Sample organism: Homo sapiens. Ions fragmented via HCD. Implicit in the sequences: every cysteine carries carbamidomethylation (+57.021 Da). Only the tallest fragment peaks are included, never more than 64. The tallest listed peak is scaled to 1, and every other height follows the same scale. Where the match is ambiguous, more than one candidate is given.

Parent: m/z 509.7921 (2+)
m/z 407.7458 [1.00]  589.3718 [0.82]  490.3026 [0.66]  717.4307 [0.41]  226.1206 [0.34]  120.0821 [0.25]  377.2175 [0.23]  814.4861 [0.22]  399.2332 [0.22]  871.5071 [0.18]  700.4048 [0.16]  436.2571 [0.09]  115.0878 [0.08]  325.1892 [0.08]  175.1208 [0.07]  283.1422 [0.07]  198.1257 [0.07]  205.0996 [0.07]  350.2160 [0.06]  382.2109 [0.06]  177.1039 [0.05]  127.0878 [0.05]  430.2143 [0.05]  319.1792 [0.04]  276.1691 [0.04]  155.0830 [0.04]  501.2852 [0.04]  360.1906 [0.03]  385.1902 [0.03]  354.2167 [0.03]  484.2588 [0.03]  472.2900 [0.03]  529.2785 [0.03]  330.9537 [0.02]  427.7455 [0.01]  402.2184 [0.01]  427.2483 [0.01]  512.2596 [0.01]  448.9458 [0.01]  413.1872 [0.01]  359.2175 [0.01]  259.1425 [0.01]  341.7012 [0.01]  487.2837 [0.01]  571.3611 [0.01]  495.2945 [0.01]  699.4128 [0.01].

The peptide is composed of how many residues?
A total of 9 residues.

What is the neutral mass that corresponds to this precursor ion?
1017.570 Da, found by subtracting 1.00728 from the m/z and multiplying the difference by 2.

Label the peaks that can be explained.
120.0821  F immonium
127.0878  int GP-CO
155.0830  int GP
175.1208  y1
177.1039  a2
198.1257  int PQ-CO
205.0996  b2
226.1206  int PQ
259.1425  y2-NH3
276.1691  y2
283.1422  int GPQ
325.1892  int PQV
350.2160  y6-H2O++
359.2175  y6++
360.1906  y3-NH3
377.2175  y3
382.2109  int GPQV
399.2332  y7-NH3++
402.2184  a4
407.7458  y7++
413.1872  b4-NH3
427.2483  y8-H2O++
427.7455  y8-NH3++
430.2143  b4
436.2571  y8++
472.2900  y4-H2O
490.3026  y4
501.2852  a5
512.2596  b5-NH3
529.2785  b5
571.3611  y5-H2O
589.3718  y5
700.4048  y6-NH3
717.4307  y6
814.4861  y7
871.5071  y8

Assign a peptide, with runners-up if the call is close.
{"FGPQVLTTR": "99%"}

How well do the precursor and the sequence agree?
By calculation the m/z is 509.7876, which means an error of +8.7 ppm.

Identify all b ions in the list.
b2, b4 and b5.

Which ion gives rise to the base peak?
That peak, m/z 407.7458, is y7++: the last 7 residues (PQVLTTR), charge 2+.

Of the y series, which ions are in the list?
y1, y2, y3, y4, y5, y6, y7 and y8.